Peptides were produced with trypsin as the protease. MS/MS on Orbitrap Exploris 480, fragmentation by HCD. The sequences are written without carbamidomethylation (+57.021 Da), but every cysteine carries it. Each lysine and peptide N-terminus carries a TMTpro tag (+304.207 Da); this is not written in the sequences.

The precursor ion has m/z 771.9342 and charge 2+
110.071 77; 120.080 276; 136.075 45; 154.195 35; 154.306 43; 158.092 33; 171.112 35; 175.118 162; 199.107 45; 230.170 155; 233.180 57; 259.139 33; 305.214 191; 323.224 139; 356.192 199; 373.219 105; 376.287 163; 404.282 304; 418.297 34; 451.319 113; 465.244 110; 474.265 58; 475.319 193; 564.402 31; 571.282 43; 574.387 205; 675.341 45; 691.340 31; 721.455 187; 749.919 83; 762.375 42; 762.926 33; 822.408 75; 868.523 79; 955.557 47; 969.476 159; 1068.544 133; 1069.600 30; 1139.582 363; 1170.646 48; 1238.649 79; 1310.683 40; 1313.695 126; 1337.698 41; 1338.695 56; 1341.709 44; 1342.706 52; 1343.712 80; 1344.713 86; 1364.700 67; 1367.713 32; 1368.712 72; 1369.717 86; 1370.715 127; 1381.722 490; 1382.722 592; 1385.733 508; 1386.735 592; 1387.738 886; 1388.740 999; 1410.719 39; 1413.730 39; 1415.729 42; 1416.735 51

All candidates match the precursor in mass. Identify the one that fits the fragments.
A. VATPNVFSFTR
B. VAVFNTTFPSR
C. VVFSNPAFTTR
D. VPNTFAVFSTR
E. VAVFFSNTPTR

Option E. b and y ions with a match: 5 for A, 9 for B, 3 for C, 3 for D and 16 for E.

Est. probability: 99%
Identified fragments:
120.08 immonium F
158.09 y1-NH3
175.12 y1
259.14 y2-NH3
305.21 whole tag
356.19 y3-NH3
373.22 y3
376.29 a1
404.28 b1
474.27 y4
475.32 b2
571.28 y5-NH3
574.39 b3
675.34 y6
721.46 b4
762.93 precursor-H2O^2
822.41 y7
868.52 b5
955.56 b6
969.48 y8
1068.54 y9
1069.60 b7
1139.58 y10
1170.65 b8